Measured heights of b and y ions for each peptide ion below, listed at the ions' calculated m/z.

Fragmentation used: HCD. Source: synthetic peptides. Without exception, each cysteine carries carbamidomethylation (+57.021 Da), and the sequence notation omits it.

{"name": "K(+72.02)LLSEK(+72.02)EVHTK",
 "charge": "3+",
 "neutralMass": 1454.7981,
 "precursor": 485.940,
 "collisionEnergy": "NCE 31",
 "mass": [1142.6052, 1029.5211, 972.5248, 942.4891, 843.4822, 813.4465, 655.3535, 643.3661, 613.3304, 604.8297, 571.8062, 515.2642, 514.3235, 486.7661, 484.2878, 471.7482, 427.2915, 422.2448, 407.2269, 385.2194, 322.1867, 314.2074, 307.1689, 248.1605, 242.6475, 193.1133, 147.1128],
 "abundance": [3, 25, 1, 8, 5, 36, 1, 12, 57, 1, 60, 60, 10, 100, 42, 15, 38, 6, 23, 54, 1, 68, 2, 53, 8, 5, 38],
 "ion": ["y9", "y8", "b7", "y7", "b6", "y6", "b10^2+", "b5", "y5", "b9^2+", "y9^2+", "y8^2+", "b4", "b7^2+", "y4", "y7^2+", "b3", "b6^2+", "y6^2+", "y3", "b5^2+", "b2", "y5^2+", "y2", "y4^2+", "y3^2+", "y1"]}

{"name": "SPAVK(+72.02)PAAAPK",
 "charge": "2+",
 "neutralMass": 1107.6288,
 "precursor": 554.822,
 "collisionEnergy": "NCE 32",
 "mass": [1021.6041, 962.5306, 924.5513, 865.4778, 853.5142, 794.4407, 754.4457, 723.4036, 652.3665, 554.3297, 511.3057, 462.7793, 457.2769, 433.2425, 427.2607, 397.7240, 386.2398, 377.7265, 362.2054, 355.1976, 326.6869, 315.2027, 278.1605, 256.1292, 244.1656, 185.0921, 147.1128],
 "abundance": [1, 2, 11, 2, 12, 1, 20, 1, 1, 100, 26, 1, 1, 1, 2, 1, 2, 3, 1, 8, 1, 4, 1, 24, 19, 19, 9],
 "ion": ["y10", "b10", "y9", "b9", "y8", "b8", "y7", "b7", "b6", "y6", "y10^2+", "y9^2+", "y5", "b9^2+", "y8^2+", "b8^2+", "y4", "y7^2+", "b7^2+", "b4", "b6^2+", "y3", "b5^2+", "b3", "y2", "b2", "y1"]}

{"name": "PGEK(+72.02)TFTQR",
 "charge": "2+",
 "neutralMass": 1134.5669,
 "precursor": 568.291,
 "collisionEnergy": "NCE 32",
 "mass": [1038.5215, 981.5000, 852.4574, 732.3563, 652.3413, 585.2878, 551.2936, 491.2536, 484.2402, 481.2349, 404.2252, 366.6818, 303.1775, 284.1241, 175.1190, 155.0815],
 "abundance": [27, 31, 23, 14, 96, 13, 73, 2, 39, 6, 41, 2, 20, 44, 92, 100],
 "ion": ["y8", "y7", "y6", "b6", "y5", "b5", "y4", "y7^2+", "b4", "b8^2+", "y3", "b6^2+", "y2", "b3", "y1", "b2"]}

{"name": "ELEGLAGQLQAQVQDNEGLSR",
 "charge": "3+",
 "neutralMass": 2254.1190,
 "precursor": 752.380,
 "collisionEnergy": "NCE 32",
 "mass": [1344.6503, 1238.6376, 1216.5917, 1145.5546, 1110.5790, 1063.5454, 1017.4960, 1007.0034, 918.4276, 911.4833, 790.3690, 729.3708, 675.3420, 561.2991, 542.2820, 432.2565, 375.2350, 372.1765, 262.1510, 243.1339, 175.1190],
 "abundance": [6, 2, 4, 7, 9, 3, 29, 5, 100, 14, 39, 16, 15, 7, 17, 19, 15, 21, 33, 35, 77],
 "ion": ["y12", "b12", "y11", "y10", "b11", "y20^2+", "y9", "y19^2+", "y8", "b9", "y7", "y13^2+", "y6", "y5", "b5", "y4", "y3", "b3", "y2", "b2", "y1"]}

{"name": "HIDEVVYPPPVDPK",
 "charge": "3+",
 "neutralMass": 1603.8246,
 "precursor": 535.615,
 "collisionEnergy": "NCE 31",
 "mass": [912.4825, 856.4199, 749.4192, 693.3566, 652.3665, 623.8270, 594.2882, 555.3137, 495.2198, 477.2400, 458.2609, 375.2133, 366.1772, 359.1925, 326.6869, 297.6477, 251.1503, 248.1135, 244.1656, 180.0999, 147.1128],
 "abundance": [10, 24, 75, 77, 53, 1, 66, 21, 27, 7, 7, 15, 16, 13, 1, 5, 38, 3, 100, 2, 60],
 "ion": ["y8", "b7", "y7", "b6", "y6", "b11^2+", "b5", "y5", "b4", "b8^2+", "y4", "y7^2+", "b3", "y3", "y6^2+", "b5^2+", "b2", "b4^2+", "y2", "y3^2+", "y1"]}

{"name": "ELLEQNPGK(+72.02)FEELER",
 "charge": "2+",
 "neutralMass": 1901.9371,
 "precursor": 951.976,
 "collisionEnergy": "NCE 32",
 "mass": [1660.8177, 1547.7336, 1418.6910, 1357.6635, 1290.6324, 1176.5895, 1081.5524, 1079.5367, 1022.5153, 881.4363, 824.4149, 822.3992, 800.3987, 727.3621, 675.3308, 645.8199, 613.3192, 588.7984, 546.2882, 511.7613, 485.2606, 417.2456, 356.2180, 304.1616, 243.1339, 175.1190],
 "abundance": [1, 6, 10, 1, 31, 100, 3, 12, 7, 2, 1, 25, 1, 4, 11, 5, 7, 14, 10, 1, 11, 11, 14, 6, 68, 16],
 "ion": ["y13", "y12", "y11", "b11", "y10", "y9", "b9", "y8", "y7", "b8", "b7", "y6", "b13^2+", "b6", "y5", "y10^2+", "b5", "y9^2+", "y4", "y7^2+", "b4", "y3", "b3", "y2", "b2", "y1"]}

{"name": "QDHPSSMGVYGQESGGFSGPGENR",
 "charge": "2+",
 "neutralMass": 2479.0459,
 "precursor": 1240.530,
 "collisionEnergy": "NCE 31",
 "mass": [1915.8240, 1697.7513, 1541.6615, 1159.4836, 1118.9874, 1102.4623, 1064.4756, 1050.4580, 783.3090, 716.3322, 652.2686, 572.2787, 381.1517, 289.1619, 175.1190],
 "abundance": [30, 40, 32, 39, 67, 75, 100, 18, 26, 85, 27, 58, 39, 16, 55],
 "ion": ["y19", "y17", "y15", "b11", "y22^2+", "b10", "y11", "y21^2+", "b7", "y7", "b6", "y5", "b3", "y2", "y1"]}

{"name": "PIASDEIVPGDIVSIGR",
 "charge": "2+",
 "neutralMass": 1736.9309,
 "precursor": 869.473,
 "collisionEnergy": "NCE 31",
 "mass": [1527.8013, 1456.7642, 1369.7322, 1254.7052, 1125.6626, 1094.5364, 1012.5786, 922.4880, 913.5101, 825.4352, 816.4574, 764.4043, 726.3668, 644.4090, 613.2828, 531.3250, 484.2402, 457.2587, 432.2565, 369.2133, 282.1812, 232.1404, 211.1441, 175.1190],
 "abundance": [14, 10, 1, 5, 11, 1, 39, 1, 100, 10, 5, 1, 21, 13, 33, 1, 10, 1, 8, 11, 27, 8, 26, 21],
 "ion": ["y15", "y14", "y13", "y12", "y11", "b11", "y10", "b9", "y9", "b8", "y8", "y15^2+", "b7", "y6", "b6", "y5", "b5", "y9^2+", "y4", "b4", "b3", "y2", "b2", "y1"]}

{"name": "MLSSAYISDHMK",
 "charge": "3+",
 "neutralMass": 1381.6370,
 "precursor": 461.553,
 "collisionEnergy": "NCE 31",
 "mass": [1138.5198, 1051.4877, 964.4557, 893.4186, 730.3552, 653.2963, 626.3055, 617.2712, 569.7635, 530.2391, 526.2475, 490.2330, 482.7315, 447.2129, 419.1959, 415.2122, 365.6812, 332.1638, 309.1392, 278.1533, 245.1318, 147.1128],
 "abundance": [6, 14, 22, 39, 59, 2, 4, 100, 7, 8, 6, 4, 14, 14, 1, 29, 5, 5, 6, 15, 18, 19],
 "ion": ["y10", "y9", "y8", "y7", "y6", "b6", "y11^2+", "y5", "y10^2+", "y4", "y9^2+", "b5", "y8^2+", "y7^2+", "b4", "y3", "y6^2+", "b3", "y5^2+", "y2", "b2", "y1"]}

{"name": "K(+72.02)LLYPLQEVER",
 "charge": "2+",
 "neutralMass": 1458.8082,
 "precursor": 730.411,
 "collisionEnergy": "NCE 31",
 "mass": [1259.6995, 1146.6154, 1033.5312, 928.5502, 870.4680, 773.4152, 660.3311, 630.3533, 590.3548, 532.2725, 529.3000, 517.2693, 464.7787, 435.7376, 427.2915, 403.2299, 314.2074, 304.1616, 175.1190],
 "abundance": [8, 50, 43, 1, 100, 4, 4, 1, 3, 5, 1, 2, 1, 8, 63, 5, 61, 2, 16],
 "ion": ["y10", "y9", "y8", "b7", "y7", "y6", "y5", "y10^2+", "b4", "y4", "b8^2+", "y8^2+", "b7^2+", "y7^2+", "b3", "y3", "b2", "y2", "y1"]}

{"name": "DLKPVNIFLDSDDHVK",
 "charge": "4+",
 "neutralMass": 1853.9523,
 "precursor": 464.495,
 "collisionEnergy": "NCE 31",
 "mass": [1302.6324, 1075.5055, 928.4371, 815.3530, 780.4614, 700.3260, 667.3774, 651.8199, 613.2940, 594.7984, 570.2896, 553.3344, 538.2563, 498.2671, 464.2686, 454.2660, 408.1801, 383.2401, 359.1733, 357.2133, 350.6667, 307.1506, 249.6372, 246.1812, 229.1183, 147.1128],
 "abundance": [1, 1, 4, 18, 3, 9, 10, 1, 4, 1, 2, 4, 2, 1, 100, 1, 6, 2, 1, 1, 4, 1, 1, 1, 9, 13],
 "ion": ["y11", "y9", "y8", "y7", "b7", "y6", "b6", "y11^2+", "y5", "y10^2+", "b15^3+", "b5", "y9^2+", "y4", "b8^2+", "b4", "y7^2+", "y3", "y9^3+", "b3", "y6^2+", "y5^2+", "y4^2+", "y2", "b2", "y1"]}

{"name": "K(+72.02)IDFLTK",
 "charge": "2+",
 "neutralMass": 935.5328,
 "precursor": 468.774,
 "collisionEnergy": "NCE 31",
 "mass": [790.4345, 736.4240, 689.3868, 623.3399, 576.3028, 508.3130, 429.2344, 395.7209, 368.7156, 361.2445, 314.2074, 312.1736, 248.1605, 147.1128],
 "abundance": [1, 38, 2, 100, 12, 16, 23, 1, 1, 14, 15, 1, 53, 41],
 "ion": ["b6", "y6", "b5", "y5", "b4", "y4", "b3", "b6^2+", "y6^2+", "y3", "b2", "y5^2+", "y2", "y1"]}